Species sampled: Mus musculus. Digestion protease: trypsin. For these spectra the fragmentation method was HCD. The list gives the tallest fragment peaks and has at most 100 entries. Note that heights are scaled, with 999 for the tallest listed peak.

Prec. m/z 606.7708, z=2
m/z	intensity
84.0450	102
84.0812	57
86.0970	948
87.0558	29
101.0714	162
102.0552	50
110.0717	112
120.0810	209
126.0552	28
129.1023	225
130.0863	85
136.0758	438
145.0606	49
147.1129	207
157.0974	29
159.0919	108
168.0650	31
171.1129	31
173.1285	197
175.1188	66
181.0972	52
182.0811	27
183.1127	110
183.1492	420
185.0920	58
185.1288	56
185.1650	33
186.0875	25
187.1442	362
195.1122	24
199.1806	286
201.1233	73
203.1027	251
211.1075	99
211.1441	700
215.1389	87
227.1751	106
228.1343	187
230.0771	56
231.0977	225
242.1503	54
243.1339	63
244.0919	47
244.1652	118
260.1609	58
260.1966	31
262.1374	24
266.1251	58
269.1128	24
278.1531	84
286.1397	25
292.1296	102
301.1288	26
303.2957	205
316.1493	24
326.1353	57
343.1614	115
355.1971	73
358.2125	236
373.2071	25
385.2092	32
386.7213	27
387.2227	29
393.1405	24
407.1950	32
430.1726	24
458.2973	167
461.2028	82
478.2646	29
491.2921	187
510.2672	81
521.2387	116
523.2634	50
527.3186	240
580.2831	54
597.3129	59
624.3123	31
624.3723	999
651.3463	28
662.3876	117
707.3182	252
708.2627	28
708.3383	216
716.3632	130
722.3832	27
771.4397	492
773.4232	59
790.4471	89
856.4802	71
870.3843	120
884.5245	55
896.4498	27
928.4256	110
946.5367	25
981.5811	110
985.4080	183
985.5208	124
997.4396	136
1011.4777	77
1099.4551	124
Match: LNDYWNEMK (secure)
Chemical formula: C54H77N13O17S; Calculated mass: 1211.5281 Da; Bonds covered: 8 of 8; Protein match: MORC family CW-type zinc finger protein 3 (Morc3, F7BJB9); Taxon: Mus musculus; Stretches of unproven order: none
Fragment matches:
m/z 147.1129: y1
m/z 278.1531: y2
m/z 407.1950: y3
m/z 521.2387: y4
m/z 707.3182: y5
m/z 870.3843: y6
m/z 985.4080: y7
m/z 1099.4551: y8
m/z 228.1343: b2
m/z 343.1614: b3
m/z 129.1023: y1-H2O
m/z 130.0863: y1-NH3
m/z 211.1075: b2-NH3
m/z 326.1353: b3-NH3
m/z 393.1405: int. NDY
m/z 430.1726: int. WNE
m/z 84.0450: E-H2O immonium
m/z 84.0812: K-NH3 immonium
m/z 86.0970: L/I immonium
m/z 87.0558: N immonium
m/z 102.0552: E immonium
m/z 136.0758: Y immonium
m/z 159.0919: W immonium
Probably mixed in: HQSLGGQYGVQGFPTIK, charge 3, m/z 606.32; its peaks: y2 260.1966, b2 266.1251, y4 458.2973, b5 523.2634, b6 580.2831, y6 662.3876, b7 708.3383, y7 790.4471, b9 928.4256, y9 946.5367